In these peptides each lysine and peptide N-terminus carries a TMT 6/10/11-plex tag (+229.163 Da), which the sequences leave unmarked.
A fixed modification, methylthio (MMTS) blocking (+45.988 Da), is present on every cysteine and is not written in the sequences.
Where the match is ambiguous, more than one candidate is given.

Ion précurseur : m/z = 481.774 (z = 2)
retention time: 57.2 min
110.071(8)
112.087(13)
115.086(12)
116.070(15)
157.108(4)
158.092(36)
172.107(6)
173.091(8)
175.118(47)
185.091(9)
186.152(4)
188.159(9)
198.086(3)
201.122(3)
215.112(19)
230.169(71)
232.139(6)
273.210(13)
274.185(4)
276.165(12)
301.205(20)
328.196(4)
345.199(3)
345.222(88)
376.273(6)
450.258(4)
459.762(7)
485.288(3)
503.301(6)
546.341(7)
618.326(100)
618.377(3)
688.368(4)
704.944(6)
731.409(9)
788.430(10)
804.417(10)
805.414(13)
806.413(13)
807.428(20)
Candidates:
#1 ATTDLGR [99%]
Modified residues: only the fixed ones
Calculated monoisotopic mass: 961.5395 Da
Matched intensity: 70%
Cleavages seen: 5 of 6
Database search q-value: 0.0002
Observed mass: 961.533 Da
Residues whose order the peaks leave open: none
Labelled peaks: 112.087 = immonium R-NH3, 157.108 = y1-H2O, 158.092 = y1-NH3, 175.118 = y1, 215.112 = y2-NH3, 230.169 = whole tag, 232.139 = y2, 273.210 = a1, 301.205 = b1, 328.196 = y3-NH3, 345.222 = y3, 485.288 = b3-H2O, 503.301 = b3, 618.326 = b4, 731.409 = b5, 788.430 = b6

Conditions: Species in the dataset: Mus musculus and Rattus norvegicus. The peptides come from proteins digested with trypsin. Mass spectrometer used: Q Exactive HF.